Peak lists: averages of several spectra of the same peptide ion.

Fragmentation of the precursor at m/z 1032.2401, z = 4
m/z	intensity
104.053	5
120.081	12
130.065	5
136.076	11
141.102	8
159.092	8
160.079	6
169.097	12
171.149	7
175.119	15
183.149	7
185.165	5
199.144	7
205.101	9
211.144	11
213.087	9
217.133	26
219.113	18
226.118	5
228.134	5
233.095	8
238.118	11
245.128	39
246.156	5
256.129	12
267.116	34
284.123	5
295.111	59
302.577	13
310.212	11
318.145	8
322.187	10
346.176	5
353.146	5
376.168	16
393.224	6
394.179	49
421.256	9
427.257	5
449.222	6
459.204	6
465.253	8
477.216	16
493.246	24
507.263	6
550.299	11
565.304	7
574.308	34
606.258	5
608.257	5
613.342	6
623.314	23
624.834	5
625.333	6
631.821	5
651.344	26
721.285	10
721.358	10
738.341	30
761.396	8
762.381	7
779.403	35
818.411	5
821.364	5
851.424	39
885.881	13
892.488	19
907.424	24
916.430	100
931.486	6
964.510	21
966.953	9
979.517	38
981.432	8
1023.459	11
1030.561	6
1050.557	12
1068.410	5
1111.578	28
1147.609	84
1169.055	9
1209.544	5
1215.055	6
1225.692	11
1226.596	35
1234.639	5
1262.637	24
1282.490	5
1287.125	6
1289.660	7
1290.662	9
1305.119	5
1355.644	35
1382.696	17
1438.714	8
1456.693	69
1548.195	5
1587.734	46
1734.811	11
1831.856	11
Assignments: y1 +R = 175.119, y2 +F = 322.187, y3 +V = 421.256, y4 +E = 550.299, y5 +T = 651.344, y6 +Q = 779.403, y7 +I = 892.488, y8 +S = 979.517, y9 +A = 1050.557, y10 +P = 1147.609, y10++ = 574.308, y11 +D = 1262.637, y11++ = 631.821, b2 +YM = 295.111, b3 +V = 394.179, b4 +V = 493.246, b6 +ID = 721.358, b7 +P = 818.411, b8 +L = 931.486, b9 +V = 1030.561, y6-H2O = 761.396, y6-NH3 = 762.381, y10-H2O++ = 565.304, y11-NH3++ = 623.314, b3-H2O = 376.168, a2 = 267.116, a4 = 465.253, int. PAS-H2O = 238.118, int. PAS = 256.129, int. DPA = 284.123, int. PLV = 310.212, int. VVID = 427.257, Imm-M = 104.053, Imm-F = 120.081, Imm-Y = 136.076, Imm-W = 159.092
Top candidate: YMVVIDPLVTETSTFWQNHGESN(deam)DVDPASIQTEVFR
Estimated probability: 0.50
Close rivals: YMVVIDPLVTETSTFWQN(deam)HGESNDVDPASIQTEVFR (confidence 0.45)

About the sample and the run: The analysed material came from Escherichia coli. The experiment used HCD for fragmentation.